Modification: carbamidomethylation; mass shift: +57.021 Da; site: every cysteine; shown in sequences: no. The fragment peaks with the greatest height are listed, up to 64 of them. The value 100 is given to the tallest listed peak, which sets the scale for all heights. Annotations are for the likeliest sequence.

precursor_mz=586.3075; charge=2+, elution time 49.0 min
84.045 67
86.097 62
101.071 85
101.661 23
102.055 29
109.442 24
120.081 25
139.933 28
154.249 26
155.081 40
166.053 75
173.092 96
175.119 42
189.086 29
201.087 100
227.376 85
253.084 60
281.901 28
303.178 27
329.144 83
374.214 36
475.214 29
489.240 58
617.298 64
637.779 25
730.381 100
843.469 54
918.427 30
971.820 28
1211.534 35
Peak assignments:
175.119: y1
303.178: y2
374.214: y3
489.240: y4
617.298: y5
730.381: y6
843.469: y7
201.087: b2
329.144: b3
173.092: a2
84.045: imm(E-H2O)
86.097: imm(L/I)
101.071: imm(Q)
102.055: imm(E)
Top hit: AEQLLQDAQR
ID confidence: 99%
Close rivals: nothing close
Elemental formula: C48H82N16O18 | Monoisotopic mass: 1170.5993 Da | Matched intensity: 61% | Backbone bonds with an ion: 8 of 9 | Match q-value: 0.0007 | Protein: Laminin subunit beta-2 (Lamb2, P15800) | Protein positions: 1586-1595 | Organism: Rattus norvegicus | Measured neutral mass: 1170.600 Da

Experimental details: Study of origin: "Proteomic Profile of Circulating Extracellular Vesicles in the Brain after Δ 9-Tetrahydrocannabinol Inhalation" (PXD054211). The biological material was derived from Rattus norvegicus. Experimental condition: strain: Wistar; material: cerebrospinal fluid extracellular vesicles; extract: size-exclusion EV isolation, RIPA lysis, tryptic digest. Proteolysis was carried out with trypsin. MS used: Q Exactive HF-X.